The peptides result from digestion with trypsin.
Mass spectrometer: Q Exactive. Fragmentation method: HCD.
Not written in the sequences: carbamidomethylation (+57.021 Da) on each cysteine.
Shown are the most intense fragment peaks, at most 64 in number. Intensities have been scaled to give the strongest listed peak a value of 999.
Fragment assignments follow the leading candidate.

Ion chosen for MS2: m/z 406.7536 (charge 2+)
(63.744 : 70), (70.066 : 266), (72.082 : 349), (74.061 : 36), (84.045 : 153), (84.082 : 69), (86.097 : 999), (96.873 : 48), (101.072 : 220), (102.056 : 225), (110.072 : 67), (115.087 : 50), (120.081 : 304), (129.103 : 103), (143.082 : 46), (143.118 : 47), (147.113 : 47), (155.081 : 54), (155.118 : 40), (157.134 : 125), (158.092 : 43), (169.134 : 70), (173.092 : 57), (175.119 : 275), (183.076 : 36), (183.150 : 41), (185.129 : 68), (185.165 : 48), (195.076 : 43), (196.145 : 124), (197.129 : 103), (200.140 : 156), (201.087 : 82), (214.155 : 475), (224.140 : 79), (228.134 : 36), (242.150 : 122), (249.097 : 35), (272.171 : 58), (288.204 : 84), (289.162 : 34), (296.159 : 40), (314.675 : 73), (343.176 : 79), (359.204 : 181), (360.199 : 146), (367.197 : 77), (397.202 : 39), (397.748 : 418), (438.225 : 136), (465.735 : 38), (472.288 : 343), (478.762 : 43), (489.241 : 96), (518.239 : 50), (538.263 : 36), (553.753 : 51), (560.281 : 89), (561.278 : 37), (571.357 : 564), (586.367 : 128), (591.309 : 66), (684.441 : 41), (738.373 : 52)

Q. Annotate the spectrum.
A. 70.066 -> immonium P | 72.082 -> immonium V | 84.045 -> immonium Q-NH3 | 86.097 -> immonium L/I | 101.072 -> a1 | 158.092 -> y1-NH3 | 175.119 -> y1 | 214.155 -> a2 | 224.140 -> b2-H2O | 228.134 -> y4-NH3++ | 242.150 -> b2 | 272.171 -> y2 | 359.204 -> y3 | 397.748 -> parent-H2O++ | 472.288 -> y4 | 571.357 -> y5 | 684.441 -> y6

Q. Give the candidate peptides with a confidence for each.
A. QLVLSPR
Reliability: 99%

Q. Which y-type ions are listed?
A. y1, y2, y3, y4, y5 and y6.

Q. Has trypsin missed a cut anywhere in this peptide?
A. Zero missed sites.

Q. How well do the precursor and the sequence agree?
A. That is an error of +1.3 ppm, since the calculated m/z is 406.7531.